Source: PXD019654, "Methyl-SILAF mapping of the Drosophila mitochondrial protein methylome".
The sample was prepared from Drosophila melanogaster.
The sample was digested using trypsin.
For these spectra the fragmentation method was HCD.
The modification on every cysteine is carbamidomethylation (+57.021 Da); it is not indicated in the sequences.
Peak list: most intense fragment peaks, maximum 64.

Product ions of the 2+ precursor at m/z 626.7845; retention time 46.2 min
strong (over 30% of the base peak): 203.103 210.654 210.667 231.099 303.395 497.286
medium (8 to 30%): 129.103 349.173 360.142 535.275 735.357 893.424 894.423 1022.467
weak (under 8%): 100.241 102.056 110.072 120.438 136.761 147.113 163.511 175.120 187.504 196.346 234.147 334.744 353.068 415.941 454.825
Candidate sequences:
- TEESAAESVDSK, probability 99%
Molecular formula: C49H81N13O25; Explained intensity: 42%; Source protein: LP03547p (Srlp, Q9VG69); Location: 358-369; Protein's organism: Drosophila melanogaster
Labelled peaks:
immonium E: 102.056
y1-H2O: 129.103
y1: 147.113
a2: 203.103
b2: 231.099
y2: 234.147
y3: 349.173
b3: 360.142
y5: 535.275
y7: 735.357
y9: 893.424
y9 M+1: 894.423
y10: 1022.467